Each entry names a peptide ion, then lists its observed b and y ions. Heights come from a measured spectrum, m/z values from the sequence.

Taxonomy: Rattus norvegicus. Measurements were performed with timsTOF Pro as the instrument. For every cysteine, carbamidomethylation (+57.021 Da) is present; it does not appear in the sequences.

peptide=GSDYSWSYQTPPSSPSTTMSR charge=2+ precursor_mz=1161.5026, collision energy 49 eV
779.372 37 y7
946.358 57 b8
1147.541 100 y11
1175.464 48 b10
1248.589 32 y12

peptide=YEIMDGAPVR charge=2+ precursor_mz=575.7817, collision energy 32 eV
293.113 70 b2
371.240 30 y3
406.197 39 b3
442.277 27 y4
499.299 100 y5
537.238 41 b4
614.326 73 y6
652.265 12 b5
745.366 63 y7
780.323 13 b7
858.450 68 y8
987.493 19 y9

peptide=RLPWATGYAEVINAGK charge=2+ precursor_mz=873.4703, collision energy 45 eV
275.171 100 y3
389.214 62 y4
502.298 93 y5
601.367 41 y6
624.362 55 b5
725.409 49 b6
782.431 40 b7
801.446 27 y8
964.510 29 y9
1016.531 53 b9
1021.531 68 y10
1122.579 48 y11
1145.574 34 b10
1244.642 67 b11
1357.726 35 b12
1471.769 53 b13

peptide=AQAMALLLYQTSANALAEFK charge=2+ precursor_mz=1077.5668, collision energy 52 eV
402.181 50 b4
423.224 20 y3
494.261 88 y4
586.302 55 b6
699.386 57 b7
792.425 65 y7
812.470 24 b8
950.494 100 y9
975.533 46 b9
1103.592 47 b10
1179.600 40 y11

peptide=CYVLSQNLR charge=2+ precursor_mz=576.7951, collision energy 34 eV
288.203 9 y2
324.101 18 b2
423.170 55 b3
530.305 15 y4
617.337 100 y5
730.421 58 y6
829.489 31 y7
992.552 22 y8

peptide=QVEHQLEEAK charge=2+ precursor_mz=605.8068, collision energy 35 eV
228.134 38 b2
357.177 39 b3
735.378 25 b6
854.437 35 y7
864.421 26 b7
983.479 100 y8
993.464 31 b8
1064.501 25 b9